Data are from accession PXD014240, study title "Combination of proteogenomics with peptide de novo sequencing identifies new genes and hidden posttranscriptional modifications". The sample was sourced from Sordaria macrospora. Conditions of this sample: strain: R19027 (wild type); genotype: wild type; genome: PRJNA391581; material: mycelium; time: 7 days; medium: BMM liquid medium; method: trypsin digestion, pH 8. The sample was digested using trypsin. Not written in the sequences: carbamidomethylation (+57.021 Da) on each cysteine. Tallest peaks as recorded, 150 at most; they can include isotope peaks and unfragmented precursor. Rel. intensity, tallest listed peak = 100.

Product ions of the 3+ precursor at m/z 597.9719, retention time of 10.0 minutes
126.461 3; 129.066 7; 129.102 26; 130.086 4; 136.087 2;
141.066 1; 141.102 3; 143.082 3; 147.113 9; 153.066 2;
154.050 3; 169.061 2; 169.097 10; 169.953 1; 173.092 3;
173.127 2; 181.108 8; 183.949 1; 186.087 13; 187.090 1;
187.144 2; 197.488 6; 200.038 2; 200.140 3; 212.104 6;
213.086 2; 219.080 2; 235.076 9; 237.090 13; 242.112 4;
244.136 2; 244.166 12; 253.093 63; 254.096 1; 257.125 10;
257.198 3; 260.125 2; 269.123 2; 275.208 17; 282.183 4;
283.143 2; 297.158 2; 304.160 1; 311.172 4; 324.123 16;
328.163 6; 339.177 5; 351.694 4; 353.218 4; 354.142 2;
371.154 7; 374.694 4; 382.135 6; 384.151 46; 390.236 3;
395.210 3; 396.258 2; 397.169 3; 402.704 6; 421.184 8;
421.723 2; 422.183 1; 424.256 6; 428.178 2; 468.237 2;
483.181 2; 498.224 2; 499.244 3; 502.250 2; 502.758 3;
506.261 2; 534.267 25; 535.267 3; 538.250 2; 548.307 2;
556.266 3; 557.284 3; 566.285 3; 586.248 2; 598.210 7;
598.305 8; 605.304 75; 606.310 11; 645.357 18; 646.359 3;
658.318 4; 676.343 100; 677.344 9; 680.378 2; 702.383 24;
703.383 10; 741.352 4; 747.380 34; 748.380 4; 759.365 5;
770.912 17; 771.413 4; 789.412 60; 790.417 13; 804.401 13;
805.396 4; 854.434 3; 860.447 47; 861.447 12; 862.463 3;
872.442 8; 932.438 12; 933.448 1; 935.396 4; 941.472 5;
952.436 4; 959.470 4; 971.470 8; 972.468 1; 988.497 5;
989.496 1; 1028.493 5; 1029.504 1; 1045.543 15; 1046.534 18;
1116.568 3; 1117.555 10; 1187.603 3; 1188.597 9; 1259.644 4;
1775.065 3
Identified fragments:
mz,ion
147.113,y1
275.208,y2
390.236,y3
548.307,y5
645.357,y6
702.383,y7
351.694,y7 2+
789.412,y8
395.210,y8 2+
860.447,y9
988.497,y10
1116.568,y12
1187.603,y13
253.093,b2
421.184,b4
534.267,b5
605.304,b6
676.343,b7
747.380,b8
804.401,b9
402.704,b9 2+
502.250,b11 2+
129.102,y1-H2O
130.086,y1-NH3
257.198,y2-H2O
421.723,y9-H2O 2+
1028.493,y11-NH3
129.066,internal AG
141.102,internal PA-CO
143.082,internal AA
169.097,internal PA
186.087,internal GQ
213.086,internal DP
242.112,internal SGP
257.125,internal AGQ
282.183,internal PAL
328.163,internal AAGQ
353.218,internal PALA
371.154,internal PSAD
424.256,internal PALAA
187.090,internal GQ M+1
254.096,b2 M+1
422.183,b4 M+1
535.267,b5 M+1
606.310,b6 M+1
646.359,y6 M+1
677.344,b7 M+1
703.383,y7 M+1
748.380,b8 M+1
790.417,y8 M+1
861.447,y9 M+1
989.496,y10 M+1
1029.504,y11-NH3 M+1
Leading candidate: HDPALAAAGQASGPSADKK, probability 0.99
Chemical formula: C75H122N24O27 | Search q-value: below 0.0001 | Protein: diacylglycerol O-acyltransferase (SMACR_04324, A0A8S9A6D7) | Organism: Sordaria macrospora | Measured neutral mass: 1790.894 Da